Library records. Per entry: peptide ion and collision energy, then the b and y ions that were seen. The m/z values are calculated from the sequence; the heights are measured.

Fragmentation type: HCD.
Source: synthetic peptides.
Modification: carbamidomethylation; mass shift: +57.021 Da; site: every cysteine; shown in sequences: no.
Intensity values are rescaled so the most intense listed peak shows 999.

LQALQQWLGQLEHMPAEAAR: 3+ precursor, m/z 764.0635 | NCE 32
[175.119 110] y1
[242.150 999] b2
[246.156 50] y2
[313.187 849] b3
[317.193 130] y3
[426.271 60] b4
[441.716 60] y8 2+
[446.236 50] y4
[506.237 20] y9 2+
[517.273 30] y5
[554.330 20] b5
[562.779 40] y10 2+
[614.326 919] y6
[626.809 30] y11 2+
[655.320 370] y12 2+
[682.388 20] b6
[711.862 230] y13 2+
[745.366 330] y7
[804.901 340] y14 2+
[868.930 160] y15 2+
[882.425 350] y8
[932.960 110] y16 2+
[989.502 190] y17 2+
[1011.468 270] y9
[1025.020 310] y18 2+
[1124.552 190] y10
[1252.610 70] y11
[1309.632 450] y12
[1422.716 170] y13
[1608.795 80] y14

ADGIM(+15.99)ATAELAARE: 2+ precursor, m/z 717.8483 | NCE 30
[148.060 410] y1
[187.071 250] b2
[244.093 539] b3
[304.162 120] y2
[357.177 240] b4
[375.199 200] y3
[446.236 370] y4
[466.246 30] y9 2+
[504.212 170] b5
[539.763 140] y10 2+
[559.320 310] y5
[575.249 60] b6
[596.306 40] y11 2+
[644.322 50] b13 2+
[676.297 30] b7
[688.362 380] y6
[747.334 20] b8
[759.400 699] y7
[860.447 839] y8
[876.377 30] b9
[931.484 999] y9
[1060.498 80] b11
[1078.520 729] y10
[1248.625 20] y12

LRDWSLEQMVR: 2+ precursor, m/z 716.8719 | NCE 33
[175.119 999] y1
[270.192 280] b2
[274.187 80] y2
[385.219 509] b3
[405.228 90] y3
[450.732 80] b7 2+
[514.762 120] b8 2+
[533.286 609] y4
[571.299 50] b4
[580.282 50] b9 2+
[658.331 110] b5
[660.330 120] y10 2+
[662.329 270] y5
[771.415 210] b6
[775.413 250] y6
[862.445 490] y7
[900.457 509] b7
[1028.516 390] b8
[1048.524 659] y8
[1159.556 310] b9
[1163.551 819] y9
[1258.625 290] b10